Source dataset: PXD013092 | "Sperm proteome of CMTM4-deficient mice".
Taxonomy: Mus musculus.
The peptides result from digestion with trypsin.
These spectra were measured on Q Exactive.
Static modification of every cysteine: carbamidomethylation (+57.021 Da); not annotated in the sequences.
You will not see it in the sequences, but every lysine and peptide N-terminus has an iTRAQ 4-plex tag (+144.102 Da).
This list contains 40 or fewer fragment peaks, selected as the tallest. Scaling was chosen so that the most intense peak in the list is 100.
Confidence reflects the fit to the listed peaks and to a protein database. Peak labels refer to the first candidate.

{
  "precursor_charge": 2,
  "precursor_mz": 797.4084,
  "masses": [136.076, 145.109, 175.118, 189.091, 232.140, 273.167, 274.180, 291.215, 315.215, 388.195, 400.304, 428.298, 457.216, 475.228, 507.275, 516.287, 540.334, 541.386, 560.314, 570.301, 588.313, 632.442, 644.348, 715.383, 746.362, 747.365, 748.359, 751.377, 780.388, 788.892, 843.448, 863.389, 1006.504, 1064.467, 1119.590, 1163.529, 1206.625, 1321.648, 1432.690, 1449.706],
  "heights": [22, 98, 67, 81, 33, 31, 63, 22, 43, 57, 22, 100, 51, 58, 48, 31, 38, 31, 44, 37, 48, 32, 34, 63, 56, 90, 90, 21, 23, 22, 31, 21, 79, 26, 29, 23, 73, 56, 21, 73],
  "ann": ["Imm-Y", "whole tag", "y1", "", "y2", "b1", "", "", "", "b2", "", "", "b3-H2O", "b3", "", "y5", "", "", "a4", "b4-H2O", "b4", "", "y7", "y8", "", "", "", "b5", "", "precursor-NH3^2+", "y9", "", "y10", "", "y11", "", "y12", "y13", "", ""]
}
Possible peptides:
- QDSLYQAGAANVGR (confident, 99%)
Mods: only the fixed ones
Molecular formula: C64[13C]3H108N21[15N]O23
Error: -0.4 ppm
Matched intensity: 52%
Bond coverage: 10 of 13
Organism: Mus musculus
Observed mass: 1592.802 Da